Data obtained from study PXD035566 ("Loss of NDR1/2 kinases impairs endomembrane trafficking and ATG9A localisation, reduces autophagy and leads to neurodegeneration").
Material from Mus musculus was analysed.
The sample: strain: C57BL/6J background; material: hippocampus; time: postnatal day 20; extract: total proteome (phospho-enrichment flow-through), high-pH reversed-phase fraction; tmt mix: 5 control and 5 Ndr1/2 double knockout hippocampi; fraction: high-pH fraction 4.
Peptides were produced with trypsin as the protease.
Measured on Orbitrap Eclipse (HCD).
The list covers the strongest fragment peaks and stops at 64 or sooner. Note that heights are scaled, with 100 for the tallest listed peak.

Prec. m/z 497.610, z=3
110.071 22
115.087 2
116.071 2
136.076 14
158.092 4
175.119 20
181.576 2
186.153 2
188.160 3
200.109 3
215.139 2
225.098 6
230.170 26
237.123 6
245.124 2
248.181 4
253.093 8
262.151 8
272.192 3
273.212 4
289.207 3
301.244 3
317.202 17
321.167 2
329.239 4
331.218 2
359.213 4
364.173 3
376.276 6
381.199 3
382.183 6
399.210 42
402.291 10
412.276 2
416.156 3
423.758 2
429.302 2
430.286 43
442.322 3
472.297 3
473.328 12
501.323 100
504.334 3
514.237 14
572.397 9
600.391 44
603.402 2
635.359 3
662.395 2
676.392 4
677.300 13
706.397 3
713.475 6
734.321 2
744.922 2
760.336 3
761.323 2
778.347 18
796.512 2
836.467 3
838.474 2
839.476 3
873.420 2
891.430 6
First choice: [TMT6plex]-SLAVLTYDHSR (confidence 0.99)
Bond coverage: 10 of 10 | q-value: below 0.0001 | Species: Mus musculus | Measured neutral mass: 1489.808 Da | Order taken from the database: none
Labelled peaks: 110.071 [Imm-H], 136.076 [Imm-Y], 158.092 [y1-NH3], 175.119 [y1], 200.109 [y3++], 215.139 [int. LT], 225.098 [int. HS], 230.170 [tag ion], 245.124 [y2-NH3], 253.093 [int. DH], 262.151 [y2], 289.207 [a1], 317.202 [b1], 381.199 [y3-H2O], 382.183 [y3-NH3], 399.210 [y3], 402.291 [a2], 412.276 [b2-H2O], 416.156 [int. YDH], 430.286 [b2], 473.328 [a3], 501.323 [b3], 514.237 [y4], 572.397 [a4], 600.391 [b4], 677.300 [y5], 713.475 [b5], 760.336 [y6-H2O], 761.323 [y6-NH3], 778.347 [y6], 796.512 [b6-H2O], 873.420 [y7-H2O], 891.430 [y7]